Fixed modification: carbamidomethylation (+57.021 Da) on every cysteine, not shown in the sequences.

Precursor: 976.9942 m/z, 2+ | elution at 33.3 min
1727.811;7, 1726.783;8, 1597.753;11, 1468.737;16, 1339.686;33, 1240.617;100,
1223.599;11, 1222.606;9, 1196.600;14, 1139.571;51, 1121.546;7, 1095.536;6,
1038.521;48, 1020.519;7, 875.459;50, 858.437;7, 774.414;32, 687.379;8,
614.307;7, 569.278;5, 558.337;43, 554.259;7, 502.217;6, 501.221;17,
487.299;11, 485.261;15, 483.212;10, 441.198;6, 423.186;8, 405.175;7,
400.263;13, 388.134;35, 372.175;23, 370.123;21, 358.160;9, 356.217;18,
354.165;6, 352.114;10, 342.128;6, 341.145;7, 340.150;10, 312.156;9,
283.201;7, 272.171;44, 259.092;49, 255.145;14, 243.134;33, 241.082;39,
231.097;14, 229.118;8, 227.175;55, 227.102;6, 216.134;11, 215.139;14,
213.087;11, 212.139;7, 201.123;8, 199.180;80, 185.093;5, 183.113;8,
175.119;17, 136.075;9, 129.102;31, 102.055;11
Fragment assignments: immonium E (102.055); immonium Y (136.075); y1 (175.119); internal-VT-H2O (183.113); a2 (199.180); internal-VT (201.123); internal-LE-CO (215.139); internal-SK (216.134); b2 (227.175); internal-EV (229.118); internal-EE-CO (231.097); internal-EE-H2O (241.082); internal-LE (243.134); y2-NH3 (255.145); internal-EE (259.092); y2 (272.171); internal-EEV-H2O (340.150); internal-LEE-H2O (354.165); b3 (356.217); internal-EEV (358.160); internal-EEE-H2O (370.123); internal-LEE (372.175); internal-EEE (388.134); y3 (400.263); b4 (485.261); y4 (487.299); internal-LEEE (501.221); y5 (558.337); b5 (614.307); y6 (687.379); y7 (774.414); y8-NH3 (858.437); y8 (875.459); y9-H2O (1020.519); y9 (1038.521); y10 (1139.571); y11-H2O (1222.606); y11-NH3 (1223.599); y11 (1240.617); y12 (1339.686); y13 (1468.737)
Proposed peptide: LLEEEVTTYTSEASKPR, probability 99%
Mods: none; Formula: C84H137N21O32; Monoisotopic mass: 1951.9739 Da; Precursor mass error: -0.0 ppm; Intensity explained: 84%; Cleavages seen: 15 of 16; Observed mass: 1951.974 Da

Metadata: Sample details: run type: standard. Ions fragmented via HCD. The sample consists of synthetic peptides.